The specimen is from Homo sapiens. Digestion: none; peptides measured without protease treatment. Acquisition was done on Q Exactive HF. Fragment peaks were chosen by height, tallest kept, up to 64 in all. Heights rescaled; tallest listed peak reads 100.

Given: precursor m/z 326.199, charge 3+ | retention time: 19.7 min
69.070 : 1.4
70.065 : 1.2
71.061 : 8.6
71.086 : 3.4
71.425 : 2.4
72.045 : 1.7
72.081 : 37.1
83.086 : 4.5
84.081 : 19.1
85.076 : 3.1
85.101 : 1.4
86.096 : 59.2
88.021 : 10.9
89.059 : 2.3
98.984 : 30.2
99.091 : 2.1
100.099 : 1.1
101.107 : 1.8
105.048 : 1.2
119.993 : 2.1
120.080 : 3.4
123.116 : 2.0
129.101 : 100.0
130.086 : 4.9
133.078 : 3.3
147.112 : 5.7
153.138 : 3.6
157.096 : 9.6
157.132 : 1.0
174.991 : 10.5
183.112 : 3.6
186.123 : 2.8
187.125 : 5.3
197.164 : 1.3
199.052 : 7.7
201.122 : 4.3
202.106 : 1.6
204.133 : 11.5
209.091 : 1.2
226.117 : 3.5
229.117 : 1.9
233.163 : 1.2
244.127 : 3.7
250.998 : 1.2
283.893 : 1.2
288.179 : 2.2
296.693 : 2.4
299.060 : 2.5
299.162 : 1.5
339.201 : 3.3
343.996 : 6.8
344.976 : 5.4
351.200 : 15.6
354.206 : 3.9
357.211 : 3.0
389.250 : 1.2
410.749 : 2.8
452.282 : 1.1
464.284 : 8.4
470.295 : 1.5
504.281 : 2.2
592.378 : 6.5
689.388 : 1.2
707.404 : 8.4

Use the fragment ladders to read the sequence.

From precursor m/z 326.199 and charge 3+, the neutral mass comes to 975.575 Da.

y series, C-terminal end first, starting from the mass of water plus a proton (19.018):
y1 147.112: +128.094 = K
y2 204.133: +57.021 = G
y3 351.200: +147.067 = F
y4 464.284: +113.084 = L/I
y5 592.378: +128.094 = K
y6 707.404: +115.026 = D
Subtract the last y ion from the whole peptide (MH+): 269.18 = possibly L/I + R

Sequence with mass gaps: (269.18 Da)DKLFGK. Read L as L or I.

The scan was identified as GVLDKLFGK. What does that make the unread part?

269.18 = GVL (calculated 269.174)
The whole peptide comes to 975.575 Da, against 975.575 measured.

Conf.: 99%
Peak annotations:
72.081  immonium V
84.081  immonium K-NH3
86.096  immonium L/I
101.107  immonium K
120.080  immonium F
129.101  a2
130.086  y1-NH3
147.112  y1
157.096  b2
186.123  y2-H2O
201.122  int(LD-CO)
204.133  y2
229.117  int(LD)
244.127  int(DK)
288.179  y5-NH3^2
296.693  y5^2
351.200  y3
354.206  y6^2
357.211  int(LDK)
389.250  int(KLF)
410.749  y7^2
464.284  y4
470.295  int(LDKL)
504.281  int(DKLF)
592.378  y5
689.388  y6-H2O
707.404  y6